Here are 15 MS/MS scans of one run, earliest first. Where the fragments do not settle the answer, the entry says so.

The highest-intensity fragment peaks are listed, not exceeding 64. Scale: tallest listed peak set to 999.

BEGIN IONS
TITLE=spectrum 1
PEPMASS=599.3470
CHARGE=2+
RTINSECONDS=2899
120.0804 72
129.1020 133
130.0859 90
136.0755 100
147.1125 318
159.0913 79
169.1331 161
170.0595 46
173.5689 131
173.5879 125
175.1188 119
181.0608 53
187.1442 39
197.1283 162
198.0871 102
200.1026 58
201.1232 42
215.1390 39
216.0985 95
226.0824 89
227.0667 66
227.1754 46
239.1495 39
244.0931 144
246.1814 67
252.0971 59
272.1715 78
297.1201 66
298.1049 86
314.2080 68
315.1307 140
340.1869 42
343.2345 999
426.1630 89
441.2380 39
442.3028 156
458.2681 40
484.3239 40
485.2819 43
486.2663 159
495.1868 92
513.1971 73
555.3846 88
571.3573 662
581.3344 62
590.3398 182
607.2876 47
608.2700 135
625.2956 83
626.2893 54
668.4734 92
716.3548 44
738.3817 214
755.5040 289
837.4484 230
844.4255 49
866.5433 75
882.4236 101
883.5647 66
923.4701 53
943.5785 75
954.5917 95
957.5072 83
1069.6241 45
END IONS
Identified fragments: 147.1125 -> y1 | 246.1814 -> y2 | 343.2345 -> y3 | 442.3028 -> y4 | 555.3846 -> y5 | 668.4734 -> y6 | 755.5040 -> y7 | 883.5647 -> y8 | 954.5917 -> y9 | 1069.6241 -> y10 | 244.0931 -> b2 | 315.1307 -> b3 | 129.1020 -> y1-H2O | 130.0859 -> y1-NH3 | 866.5433 -> y8-NH3 | 226.0824 -> b2-H2O | 227.0667 -> b2-NH3 | 297.1201 -> b3-H2O | 298.1049 -> b3-NH3 | 426.1630 -> b4-NH3 | 513.1971 -> b5-NH3 | 625.2956 -> b6-H2O | 738.3817 -> b7-H2O | 837.4484 -> b8-H2O | 216.0985 -> a2 | 590.3398 -> prec-H2O^2+ | 169.1331 -> VP-CO internal | 197.1283 -> VP internal | 200.1026 -> AQ internal | 201.1232 -> SL internal | 227.1754 -> LL internal | 314.2080 -> SLL internal
Suggested sequence: QDAQSLLVPVK (near certain)
From protein: Alpha-aminoadipic semialdehyde synthase, mitochondrial (Aass, Q99K67)
Stretches of unproven order: none

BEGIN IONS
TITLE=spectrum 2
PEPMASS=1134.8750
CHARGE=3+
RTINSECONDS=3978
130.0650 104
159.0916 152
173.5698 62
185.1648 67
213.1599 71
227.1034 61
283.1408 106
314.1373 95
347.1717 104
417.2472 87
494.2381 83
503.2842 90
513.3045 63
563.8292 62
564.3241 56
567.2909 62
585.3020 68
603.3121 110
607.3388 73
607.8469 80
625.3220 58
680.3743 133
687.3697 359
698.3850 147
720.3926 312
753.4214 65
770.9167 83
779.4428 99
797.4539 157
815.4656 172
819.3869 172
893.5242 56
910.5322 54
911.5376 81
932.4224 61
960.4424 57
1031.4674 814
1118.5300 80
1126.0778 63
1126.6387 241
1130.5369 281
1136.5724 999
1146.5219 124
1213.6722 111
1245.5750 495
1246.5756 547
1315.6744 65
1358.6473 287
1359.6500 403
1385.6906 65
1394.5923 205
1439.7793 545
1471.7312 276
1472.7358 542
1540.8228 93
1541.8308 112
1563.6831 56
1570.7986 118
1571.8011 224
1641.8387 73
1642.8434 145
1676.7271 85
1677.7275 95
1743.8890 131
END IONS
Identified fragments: 503.2842 -> y5 | 687.3697 -> y7 | 815.4656 -> y8 | 1126.6387 -> y11 | 563.8292 -> y11^2+ | 1213.6722 -> y12 | 607.3388 -> y12^2+ | 1439.7793 -> y14 | 720.3926 -> y14^2+ | 1540.8228 -> y15 | 770.9167 -> y15^2+ | 347.1717 -> b3 | 494.2381 -> b4 | 1146.5219 -> b10 | 1394.5923 -> b12 | 1676.7271 -> b15 | 1358.6473 -> b24^2+ | 797.4539 -> y8-H2O | 910.5322 -> y9-H2O | 1118.5300 -> a10 | 283.1408 -> PAN internal | 314.1373 -> PES internal | 625.3220 -> PESPTI internal | 159.0916 -> imm(W) | 1541.8308 -> y15 M+1 | 1677.7275 -> b15 M+1
Suggested sequence: AFQFVETHGEVC[Methylthio]PANWTPESPTIKPSPTASK (very likely)
Stretches of unproven order: A1-Q3, V5-E10, V11-C12, P13-N15, P18-E19, P21-I23, P25-S26, P27-K31
Likely interfering peptide: LVGQGATAVLLDVPDSEGEAQAK, 2+, precursor 1134.59. Ions: 213.1599 -> b2 | 417.2472 -> y4 | 603.3121 -> y6 | 698.3850 -> b8 | 819.3869 -> y8 | 1031.4674 -> y10 | 1130.5369 -> y11 | 1471.7312 -> y14 | 1570.7986 -> y15 | 1641.8387 -> y16

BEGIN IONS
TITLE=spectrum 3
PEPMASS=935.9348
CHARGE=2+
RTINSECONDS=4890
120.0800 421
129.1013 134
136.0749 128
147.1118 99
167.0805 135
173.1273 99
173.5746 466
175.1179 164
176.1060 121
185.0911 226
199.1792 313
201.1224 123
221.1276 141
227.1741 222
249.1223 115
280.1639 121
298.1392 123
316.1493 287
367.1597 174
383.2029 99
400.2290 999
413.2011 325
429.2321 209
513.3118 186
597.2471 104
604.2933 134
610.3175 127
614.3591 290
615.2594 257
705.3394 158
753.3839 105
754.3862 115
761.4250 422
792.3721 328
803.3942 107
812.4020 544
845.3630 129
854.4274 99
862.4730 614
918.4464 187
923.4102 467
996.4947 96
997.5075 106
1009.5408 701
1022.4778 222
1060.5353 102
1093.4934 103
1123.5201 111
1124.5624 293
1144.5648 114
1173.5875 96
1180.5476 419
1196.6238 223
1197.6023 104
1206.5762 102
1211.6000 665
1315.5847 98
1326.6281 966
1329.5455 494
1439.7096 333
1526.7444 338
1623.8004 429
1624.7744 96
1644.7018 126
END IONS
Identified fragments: 147.1118 -> y1 | 604.2933 -> y5 | 705.3394 -> y6 | 792.3721 -> y7 | 923.4102 -> y8 | 1022.4778 -> y9 | 1123.5201 -> y10 | 1180.5476 -> y11 | 1329.5455 -> y12 | 1644.7018 -> y15 | 227.1741 -> b2 | 429.2321 -> b4 | 129.1013 -> y1-H2O | 199.1792 -> a2 | 298.1392 -> LSD-H2O internal | 316.1493 -> LSD internal
Suggested sequence: LLSDLC[Methylthio]GTVMSTNDVEK (near certain)
From protein: Programmed cell death protein 4 (Pdcd4, Q61823)
Stretches of unproven order: S3-D4, N13-E16

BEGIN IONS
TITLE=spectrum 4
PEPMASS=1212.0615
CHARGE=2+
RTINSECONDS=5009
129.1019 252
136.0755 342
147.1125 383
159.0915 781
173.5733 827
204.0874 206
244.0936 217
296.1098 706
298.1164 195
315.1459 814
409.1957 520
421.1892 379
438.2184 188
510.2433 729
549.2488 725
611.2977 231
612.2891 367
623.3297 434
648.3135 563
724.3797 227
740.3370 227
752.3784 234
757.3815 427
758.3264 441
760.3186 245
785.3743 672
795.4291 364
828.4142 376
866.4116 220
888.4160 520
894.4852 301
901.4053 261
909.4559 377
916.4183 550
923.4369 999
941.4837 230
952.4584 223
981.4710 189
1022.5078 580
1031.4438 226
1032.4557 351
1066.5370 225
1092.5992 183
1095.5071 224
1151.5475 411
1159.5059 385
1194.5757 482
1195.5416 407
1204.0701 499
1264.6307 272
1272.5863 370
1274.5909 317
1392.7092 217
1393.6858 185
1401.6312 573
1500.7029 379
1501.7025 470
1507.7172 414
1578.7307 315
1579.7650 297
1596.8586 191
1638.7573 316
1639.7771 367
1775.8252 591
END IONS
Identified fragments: 147.1125 -> y1 | 296.1098 -> y2 | 409.1957 -> y3 | 510.2433 -> y4 | 623.3297 -> y5 | 752.3784 -> y6 | 866.4116 -> y7 | 923.4369 -> y8 | 1022.5078 -> y9 | 1151.5475 -> y10 | 1264.6307 -> y11 | 1507.7172 -> y13 | 1638.7573 -> y14 | 1775.8252 -> y15 | 888.4160 -> y15^2+ | 421.1892 -> b3 | 549.2488 -> b4 | 648.3135 -> b5 | 785.3743 -> b6 | 916.4183 -> b7 | 1031.4438 -> b8 | 1159.5059 -> b9 | 1272.5863 -> b10 | 1401.6312 -> b11 | 1500.7029 -> b12 | 129.1019 -> y1-H2O | 757.3815 -> a6 | 244.0936 -> DQ internal | 315.1459 -> WQ internal | 136.0755 -> imm(Y) | 159.0915 -> imm(W) | 1501.7025 -> b12 M+1
Suggested sequence: AYWQVHMDQLEVGNELTLC[Methylthio]K (near certain)
Stretches of unproven order: A1-W3

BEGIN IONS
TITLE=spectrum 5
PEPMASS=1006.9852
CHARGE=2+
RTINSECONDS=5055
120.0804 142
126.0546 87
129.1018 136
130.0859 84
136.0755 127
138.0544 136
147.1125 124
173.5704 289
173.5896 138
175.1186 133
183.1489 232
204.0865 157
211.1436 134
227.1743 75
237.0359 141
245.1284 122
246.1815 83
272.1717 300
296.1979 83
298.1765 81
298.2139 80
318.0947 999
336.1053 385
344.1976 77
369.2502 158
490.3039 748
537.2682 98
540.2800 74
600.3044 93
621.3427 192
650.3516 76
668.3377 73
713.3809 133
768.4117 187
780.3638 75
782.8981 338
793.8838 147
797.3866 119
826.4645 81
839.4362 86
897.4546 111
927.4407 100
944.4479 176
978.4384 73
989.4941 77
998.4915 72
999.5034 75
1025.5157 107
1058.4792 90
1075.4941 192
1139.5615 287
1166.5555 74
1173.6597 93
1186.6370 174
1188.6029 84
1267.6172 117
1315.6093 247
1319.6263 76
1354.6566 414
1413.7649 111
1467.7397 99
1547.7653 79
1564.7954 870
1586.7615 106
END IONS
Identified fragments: 147.1125 -> y1 | 246.1815 -> y2 | 490.3039 -> y4 | 621.3427 -> y5 | 768.4117 -> y6 | 897.4546 -> y7 | 1025.5157 -> y8 | 1139.5615 -> y9 | 1267.6172 -> y10 | 1354.6566 -> y11 | 1467.7397 -> y12 | 1564.7954 -> y13 | 782.8981 -> y13^2+ | 839.4362 -> y14^2+ | 237.0359 -> b2 | 336.1053 -> b3 | 129.1018 -> y1-H2O | 130.0859 -> y1-NH3 | 1547.7653 -> y13-NH3 | 318.0947 -> b3-H2O | 183.1489 -> LP-CO internal | 211.1436 -> LP internal | 245.1284 -> PF internal | 298.1765 -> PLS internal | 344.1976 -> PFV internal | 540.2800 -> PLSQN internal | 668.3377 -> PLSQNQ internal | 120.0804 -> imm(F)
Suggested sequence: C[Methylthio]SVLPLSQNQEFMPFVK (near certain)
From protein: Glycine--tRNA ligase (Gars1, Q9CZD3)
Stretches of unproven order: C1-S2, P14-F15

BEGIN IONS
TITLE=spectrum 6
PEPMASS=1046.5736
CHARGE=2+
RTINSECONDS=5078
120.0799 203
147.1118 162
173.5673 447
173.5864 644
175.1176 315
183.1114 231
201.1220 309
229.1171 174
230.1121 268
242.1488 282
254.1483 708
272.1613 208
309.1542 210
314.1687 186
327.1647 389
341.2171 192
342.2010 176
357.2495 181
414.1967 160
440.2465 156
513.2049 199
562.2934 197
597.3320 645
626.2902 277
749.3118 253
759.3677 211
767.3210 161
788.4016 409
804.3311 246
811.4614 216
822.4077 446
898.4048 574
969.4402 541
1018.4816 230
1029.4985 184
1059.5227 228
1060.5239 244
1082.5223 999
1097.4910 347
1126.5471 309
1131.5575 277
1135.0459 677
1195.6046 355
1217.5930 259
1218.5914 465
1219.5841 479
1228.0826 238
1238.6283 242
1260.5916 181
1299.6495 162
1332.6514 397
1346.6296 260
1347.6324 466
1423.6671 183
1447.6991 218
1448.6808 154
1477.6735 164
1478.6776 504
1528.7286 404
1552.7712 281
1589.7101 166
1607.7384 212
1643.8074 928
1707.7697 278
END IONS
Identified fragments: 175.1176 -> y1 | 1238.6283 -> y10 | 314.1687 -> b3
Suggested sequence: LAEIISNILNEQESLIHR (toss-up)

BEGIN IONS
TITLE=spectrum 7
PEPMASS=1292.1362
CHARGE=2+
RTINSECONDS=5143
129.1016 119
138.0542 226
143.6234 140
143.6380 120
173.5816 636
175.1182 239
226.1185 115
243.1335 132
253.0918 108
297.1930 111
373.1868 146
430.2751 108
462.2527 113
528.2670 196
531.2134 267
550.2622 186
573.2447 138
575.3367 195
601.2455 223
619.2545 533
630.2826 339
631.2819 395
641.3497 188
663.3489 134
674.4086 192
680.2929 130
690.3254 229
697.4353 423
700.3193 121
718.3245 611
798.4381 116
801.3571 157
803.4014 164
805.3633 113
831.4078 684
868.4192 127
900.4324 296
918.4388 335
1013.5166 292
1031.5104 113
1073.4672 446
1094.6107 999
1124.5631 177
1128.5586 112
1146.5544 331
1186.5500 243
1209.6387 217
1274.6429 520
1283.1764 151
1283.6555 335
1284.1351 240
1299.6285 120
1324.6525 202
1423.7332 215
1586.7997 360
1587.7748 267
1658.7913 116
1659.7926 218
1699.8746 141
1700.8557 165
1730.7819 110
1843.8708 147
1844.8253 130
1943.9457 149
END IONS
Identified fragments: 175.1182 -> y1 | 631.2819 -> y5 | 1073.4672 -> y11 | 1186.5500 -> y12 | 1299.6285 -> y13 | 1658.7913 -> y17 | 1843.8708 -> y19 | 243.1335 -> b2 | 528.2670 -> b5 | 641.3497 -> b6 | 1659.7926 -> y17 M+1
Suggested sequence: LEVDAIVNAANSSLLGGGGVDGC[Methylthio]IHR (very likely)
From protein: ADP-ribose glycohydrolase MACROD1 (Macrod1, Q922B1)
Stretches of unproven order: L1-E2, V3-A5, N8-A9, A10-S13, G16-D21, G22-H25

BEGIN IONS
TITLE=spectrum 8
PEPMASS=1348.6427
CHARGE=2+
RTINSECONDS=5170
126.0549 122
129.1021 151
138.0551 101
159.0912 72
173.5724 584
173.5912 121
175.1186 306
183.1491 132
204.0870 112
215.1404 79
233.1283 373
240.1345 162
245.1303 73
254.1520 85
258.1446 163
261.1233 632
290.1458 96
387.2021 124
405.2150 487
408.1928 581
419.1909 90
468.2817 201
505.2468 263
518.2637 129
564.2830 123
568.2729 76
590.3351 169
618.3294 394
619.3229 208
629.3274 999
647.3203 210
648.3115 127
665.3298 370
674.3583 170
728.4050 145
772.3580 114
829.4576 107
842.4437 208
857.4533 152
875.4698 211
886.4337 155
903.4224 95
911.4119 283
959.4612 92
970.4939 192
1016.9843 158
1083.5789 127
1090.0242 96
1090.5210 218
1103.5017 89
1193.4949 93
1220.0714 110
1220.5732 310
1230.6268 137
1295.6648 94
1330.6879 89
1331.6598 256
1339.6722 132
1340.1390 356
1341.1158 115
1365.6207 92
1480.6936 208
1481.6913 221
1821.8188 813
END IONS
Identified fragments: 175.1186 -> y1 | 290.1458 -> y2 | 419.1909 -> y3 | 629.3274 -> y5 | 728.4050 -> y6 | 842.4437 -> y7 | 970.4939 -> y8 | 1083.5789 -> y9 | 1480.6936 -> y12 | 1821.8188 -> y15 | 911.4119 -> y15^2+ | 1090.0242 -> y18^2+ | 1220.0714 -> y20^2+ | 258.1446 -> b2 | 518.2637 -> b4 | 665.3298 -> b5 | 875.4698 -> b7 | 240.1345 -> b2-H2O | 647.3203 -> b5-H2O | 648.3115 -> b5-NH3 | 857.4533 -> b7-H2O | 1340.1390 -> prec-NH3^2+ | 233.1283 -> PY-CO internal | 245.1303 -> FP internal | 261.1233 -> PY internal | 408.1928 -> PYF internal | 505.2468 -> PYFP internal | 618.3294 -> PYFPI internal | 1090.5210 -> y18^2+ M+1 | 1220.5732 -> y20^2+ M+1 | 1481.6913 -> y12 M+1
Suggested sequence: EKPYFPIPEDC[Methylthio]TFIQNVPLEDR (near certain)
From protein: Heterogeneous nuclear ribonucleoprotein U (Hnrnpu, Q8VEK3)
Stretches of unproven order: E1-K2, P3-Y4, P6-I7, P8-D10, C11-F13, P18-L19

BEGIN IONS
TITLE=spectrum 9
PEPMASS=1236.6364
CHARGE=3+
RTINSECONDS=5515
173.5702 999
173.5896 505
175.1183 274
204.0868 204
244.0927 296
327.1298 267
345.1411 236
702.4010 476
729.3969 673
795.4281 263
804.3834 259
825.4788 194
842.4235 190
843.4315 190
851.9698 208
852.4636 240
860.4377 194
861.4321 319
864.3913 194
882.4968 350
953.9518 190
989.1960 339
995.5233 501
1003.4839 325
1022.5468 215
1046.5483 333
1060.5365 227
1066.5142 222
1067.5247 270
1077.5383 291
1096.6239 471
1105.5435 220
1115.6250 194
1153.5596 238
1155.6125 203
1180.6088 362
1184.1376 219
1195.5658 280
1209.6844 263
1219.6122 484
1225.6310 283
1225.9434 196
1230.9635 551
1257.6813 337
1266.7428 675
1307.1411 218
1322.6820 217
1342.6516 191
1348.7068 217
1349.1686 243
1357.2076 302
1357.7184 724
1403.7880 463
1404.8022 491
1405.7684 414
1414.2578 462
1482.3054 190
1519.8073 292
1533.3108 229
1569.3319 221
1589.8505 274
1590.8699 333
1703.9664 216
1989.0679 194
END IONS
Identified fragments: 175.1183 -> y1 | 825.4788 -> y7 | 882.4968 -> y8 | 1096.6239 -> y10 | 1266.7428 -> y12 | 1403.7880 -> y13 | 702.4010 -> y13^2+ | 1589.8505 -> y15 | 795.4281 -> y15^2+ | 851.9698 -> y16^2+ | 1357.2076 -> y25^2+ | 1482.3054 -> y27^2+ | 1155.6125 -> y32^3+ | 244.0927 -> b2 | 345.1411 -> b3 | 1066.5142 -> b10 | 1195.5658 -> b11 | 1342.6516 -> b12 | 804.3834 -> b14^2+ | 953.9518 -> b17^2+ | 1003.4839 -> b18^2+ | 1348.7068 -> y25-NH3^2+ | 327.1298 -> b3-H2O | 864.3913 -> b8-H2O | 1230.9635 -> prec-NH3^3+ | 1067.5247 -> b10 M+1 | 1357.7184 -> y25^2+ M+1 | 1404.8022 -> y13 M+1
Suggested sequence: NETLDATHLAEFHQIEGVIADHGLTLGHLMGVLR (near certain)
From protein: Phenylalanine--tRNA ligase alpha subunit (Farsa, Q8C0C7)
Stretches of unproven order: N1-E2, L4-T7, H8-L9, H13-Q14, I15-G17, A20-D21, G23-L24, T25-L26, H28-L33

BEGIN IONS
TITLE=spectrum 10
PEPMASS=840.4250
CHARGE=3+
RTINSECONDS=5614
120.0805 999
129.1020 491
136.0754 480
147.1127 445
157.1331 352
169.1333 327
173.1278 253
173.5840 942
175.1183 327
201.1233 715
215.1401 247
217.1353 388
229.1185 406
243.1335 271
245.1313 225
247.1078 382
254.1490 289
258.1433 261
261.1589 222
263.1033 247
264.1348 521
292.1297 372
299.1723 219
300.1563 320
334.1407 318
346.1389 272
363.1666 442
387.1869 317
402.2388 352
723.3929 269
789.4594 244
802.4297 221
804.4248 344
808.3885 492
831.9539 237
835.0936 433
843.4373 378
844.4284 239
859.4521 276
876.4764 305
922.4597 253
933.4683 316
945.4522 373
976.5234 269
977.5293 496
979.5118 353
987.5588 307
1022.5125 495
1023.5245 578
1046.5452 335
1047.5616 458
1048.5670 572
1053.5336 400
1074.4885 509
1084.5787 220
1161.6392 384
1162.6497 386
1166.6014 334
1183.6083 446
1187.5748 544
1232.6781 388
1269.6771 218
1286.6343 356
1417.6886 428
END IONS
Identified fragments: 147.1127 -> y1 | 808.3885 -> y6 | 945.4522 -> y7 | 1074.4885 -> y8 | 1187.5748 -> y9 | 1286.6343 -> y10 | 1417.6886 -> y11 | 922.4597 -> y15^2+ | 1022.5125 -> y17^2+ | 292.1297 -> b2 | 363.1666 -> b3 | 129.1020 -> y1-H2O | 258.1433 -> y2-H2O | 387.1869 -> y3-H2O | 346.1389 -> b3-NH3 | 843.4373 -> b8-H2O | 844.4284 -> b8-NH3 | 1084.5787 -> b10-H2O | 264.1348 -> a2 | 299.1723 -> LAN internal | 120.0805 -> imm(F) | 136.0754 -> imm(Y)
Suggested sequence: QYALSLANLQMVLEHFQQEEK (near certain)
From protein: Thyroid hormone receptor interactor 11 (Trip11, B2RY51)
Stretches of unproven order: Q1-Y2, S5-L6, A7-Q10, F16-E20

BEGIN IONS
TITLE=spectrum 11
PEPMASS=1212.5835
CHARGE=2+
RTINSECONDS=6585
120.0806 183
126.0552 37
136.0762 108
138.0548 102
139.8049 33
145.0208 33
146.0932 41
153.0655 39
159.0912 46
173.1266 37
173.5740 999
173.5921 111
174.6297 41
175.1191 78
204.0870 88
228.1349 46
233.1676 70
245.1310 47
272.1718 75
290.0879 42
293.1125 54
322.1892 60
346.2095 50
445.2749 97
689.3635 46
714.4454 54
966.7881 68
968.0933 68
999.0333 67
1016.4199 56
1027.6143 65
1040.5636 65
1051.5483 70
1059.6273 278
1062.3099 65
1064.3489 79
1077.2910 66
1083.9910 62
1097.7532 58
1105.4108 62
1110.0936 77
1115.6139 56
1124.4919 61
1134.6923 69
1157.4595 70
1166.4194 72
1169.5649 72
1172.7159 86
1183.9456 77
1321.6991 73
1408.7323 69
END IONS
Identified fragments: 346.2095 -> y3 | 445.2749 -> y4 | 714.4454 -> y7 | 1059.6273 -> y10 | 1172.7159 -> y11 | 1321.6991 -> y12 | 1408.7323 -> y13 | 1016.4199 -> b9 | 120.0806 -> imm(F) | 136.0762 -> imm(Y)
Suggested sequence: FVYEGSADFSC[Methylthio]LPTFGVIVAQK (very likely)
From protein: Peroxisomal multifunctional enzyme type 2 (Hsd17b4, P51660)
Stretches of unproven order: F1-F9, P13-F15, G16-I18, A20-K22

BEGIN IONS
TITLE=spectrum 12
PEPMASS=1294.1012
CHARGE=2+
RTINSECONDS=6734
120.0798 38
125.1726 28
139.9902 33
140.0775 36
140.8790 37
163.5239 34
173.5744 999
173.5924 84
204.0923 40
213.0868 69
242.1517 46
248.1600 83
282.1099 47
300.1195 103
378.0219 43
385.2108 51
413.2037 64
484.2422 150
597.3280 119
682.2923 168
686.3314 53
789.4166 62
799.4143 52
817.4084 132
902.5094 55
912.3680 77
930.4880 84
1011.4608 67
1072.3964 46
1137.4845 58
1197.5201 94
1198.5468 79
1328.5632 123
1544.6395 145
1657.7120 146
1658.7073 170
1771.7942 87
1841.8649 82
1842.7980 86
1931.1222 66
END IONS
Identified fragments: 248.1600 -> y2 | 682.2923 -> y6 | 912.3680 -> y8 | 1011.4608 -> y9 | 1197.5201 -> y11 | 1328.5632 -> y12 | 1544.6395 -> y14 | 1657.7120 -> y15 | 1841.8649 -> y17 | 817.4084 -> b8 | 930.4880 -> b9 | 799.4143 -> b8-H2O | 789.4166 -> a8 | 282.1099 -> PDS-H2O internal | 300.1195 -> PDS internal | 413.2037 -> LPDS internal | 484.2422 -> PDSLA internal | 597.3280 -> PDSLAI internal | 1658.7073 -> y15 M+1
Suggested sequence: YGLPDSLAILSEMGEVTEGMMDTK (very likely)
From protein: PAT complex subunit CCDC47 (Ccdc47, Q9D024)
Stretches of unproven order: Y1-L7, S11-E12, G14-E15, T17-E18, G19-D22, T23-K24

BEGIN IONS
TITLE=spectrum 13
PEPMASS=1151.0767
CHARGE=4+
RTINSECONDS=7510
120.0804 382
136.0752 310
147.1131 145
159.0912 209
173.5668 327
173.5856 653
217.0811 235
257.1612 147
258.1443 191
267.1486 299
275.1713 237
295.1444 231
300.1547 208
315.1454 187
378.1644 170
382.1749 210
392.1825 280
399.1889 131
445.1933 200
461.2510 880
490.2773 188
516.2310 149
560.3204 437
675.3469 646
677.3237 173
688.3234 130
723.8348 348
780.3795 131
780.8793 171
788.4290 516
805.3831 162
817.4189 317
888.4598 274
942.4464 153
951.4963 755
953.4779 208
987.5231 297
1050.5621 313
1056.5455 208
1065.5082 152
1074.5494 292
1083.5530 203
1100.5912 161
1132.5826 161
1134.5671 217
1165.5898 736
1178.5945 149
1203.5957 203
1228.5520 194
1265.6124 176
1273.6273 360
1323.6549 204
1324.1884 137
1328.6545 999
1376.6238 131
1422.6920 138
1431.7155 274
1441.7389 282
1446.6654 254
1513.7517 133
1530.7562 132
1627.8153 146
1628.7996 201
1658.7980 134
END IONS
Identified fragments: 147.1131 -> y1 | 275.1713 -> y2 | 461.2510 -> y3 | 560.3204 -> y4 | 675.3469 -> y5 | 788.4290 -> y6 | 951.4963 -> y7 | 1050.5621 -> y8 | 1165.5898 -> y9 | 1328.6545 -> y10 | 1441.7389 -> y11 | 1627.8153 -> y13 | 295.1444 -> b2 | 382.1749 -> b3 | 1228.5520 -> b10 | 1446.6654 -> b12 | 1658.7980 -> b14 | 1074.5494 -> b19^2+ | 1273.6273 -> b23^2+ | 257.1612 -> y2-H2O | 258.1443 -> y2-NH3 | 1422.6920 -> b26-NH3^2+ | 1628.7996 -> b30-NH3^2+ | 267.1486 -> a2 | 217.0811 -> SE internal | 300.1547 -> EAV internal | 315.1454 -> WQ internal | 378.1644 -> YDV internal | 392.1825 -> LYD internal | 399.1889 -> APTE internal | 445.1933 -> SEID internal | 490.2773 -> PLHAA internal | 120.0804 -> imm(F) | 136.0752 -> imm(Y) | 159.0912 -> imm(W)
Suggested sequence: FFSPYTEVQEFAIVPLHAAPTEAVSEIDALYDVYLDVWQK (very likely)
From protein: Deoxyribonuclease-1 (Dnase1, P49183)
Stretches of unproven order: P4-E10, F11-A12, I13-V14, P15-A19, P20-A23, V24-I27, D28-A29

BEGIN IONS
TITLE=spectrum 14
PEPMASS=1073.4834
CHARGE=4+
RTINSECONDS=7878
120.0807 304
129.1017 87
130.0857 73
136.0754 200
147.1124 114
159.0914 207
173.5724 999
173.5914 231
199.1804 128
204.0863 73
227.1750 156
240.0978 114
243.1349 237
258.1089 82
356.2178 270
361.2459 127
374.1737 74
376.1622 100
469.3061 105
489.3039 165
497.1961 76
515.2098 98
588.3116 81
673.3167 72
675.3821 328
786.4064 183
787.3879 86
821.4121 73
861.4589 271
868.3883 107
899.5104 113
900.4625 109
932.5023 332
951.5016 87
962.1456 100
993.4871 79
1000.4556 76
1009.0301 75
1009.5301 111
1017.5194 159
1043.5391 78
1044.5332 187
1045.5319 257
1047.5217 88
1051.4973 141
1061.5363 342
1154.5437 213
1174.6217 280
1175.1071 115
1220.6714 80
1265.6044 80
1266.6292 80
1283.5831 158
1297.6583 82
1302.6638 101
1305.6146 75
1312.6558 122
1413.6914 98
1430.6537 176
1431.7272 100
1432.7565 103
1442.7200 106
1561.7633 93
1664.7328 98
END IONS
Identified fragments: 147.1124 -> y1 | 361.2459 -> y3 | 489.3039 -> y4 | 675.3821 -> y5 | 861.4589 -> y6 | 932.5023 -> y7 | 1061.5363 -> y8 | 1174.6217 -> y9 | 1302.6638 -> y10 | 1431.7272 -> y11 | 227.1750 -> b2 | 356.2178 -> b3 | 469.3061 -> b4 | 786.4064 -> b7 | 129.1017 -> y1-H2O | 130.0857 -> y1-NH3 | 1043.5391 -> y8-H2O | 199.1804 -> a2 | 240.0978 -> EQ-H2O internal | 243.1349 -> LE internal | 258.1089 -> EQ internal | 374.1737 -> EIM internal | 515.2098 -> EQQE internal | 120.0807 -> imm(F) | 159.0914 -> imm(W)
Suggested sequence: LLEIMEGLC[Methylthio]DSSDFEC[Methylthio]NQLLEQQEEQLEAWWQTLK (very likely)
From protein: Protein disulfide isomerase Creld2 (Creld2, Q9CYA0)
Stretches of unproven order: M5-G7, L8-E24, T33-L34

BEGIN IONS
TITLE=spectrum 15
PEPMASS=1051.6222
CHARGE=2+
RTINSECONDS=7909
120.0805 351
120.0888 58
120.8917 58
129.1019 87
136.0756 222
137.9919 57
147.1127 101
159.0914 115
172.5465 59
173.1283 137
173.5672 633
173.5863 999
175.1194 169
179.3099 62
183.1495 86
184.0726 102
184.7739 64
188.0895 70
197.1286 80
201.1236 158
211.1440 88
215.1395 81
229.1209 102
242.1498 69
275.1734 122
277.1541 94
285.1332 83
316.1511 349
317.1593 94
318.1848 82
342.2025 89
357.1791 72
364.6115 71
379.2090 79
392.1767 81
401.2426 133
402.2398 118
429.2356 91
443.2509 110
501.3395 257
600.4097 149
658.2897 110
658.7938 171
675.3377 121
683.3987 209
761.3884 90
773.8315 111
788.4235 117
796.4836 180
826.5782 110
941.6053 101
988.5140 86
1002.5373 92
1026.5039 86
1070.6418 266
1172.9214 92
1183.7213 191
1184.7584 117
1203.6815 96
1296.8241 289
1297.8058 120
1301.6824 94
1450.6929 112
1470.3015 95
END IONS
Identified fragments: 147.1127 -> y1 | 275.1734 -> y2 | 501.3395 -> y4 | 600.4097 -> y5 | 826.5782 -> y7 | 941.6053 -> y8 | 1070.6418 -> y9 | 1183.7213 -> y10 | 1296.8241 -> y11 | 201.1236 -> b2 | 316.1511 -> b3 | 429.2356 -> b4 | 129.1019 -> y1-H2O | 675.3377 -> b6-H2O | 788.4235 -> b7-H2O | 173.1283 -> a2 | 401.2426 -> a4 | 342.2025 -> IDL internal | 136.0756 -> imm(Y)
Suggested sequence: SIDLYTLLLEDILVLLQK (near certain)
From protein: Rho guanine nucleotide exchange factor 12 (Arhgef12, Q8R4H2)
Stretches of unproven order: S1-I2, Y5-L7

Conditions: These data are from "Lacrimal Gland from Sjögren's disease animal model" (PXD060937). Sample organism: Mus musculus. Protease used: trypsin. Fragmentation was carried out by HCD, with Orbitrap Fusion ETD as the instrument.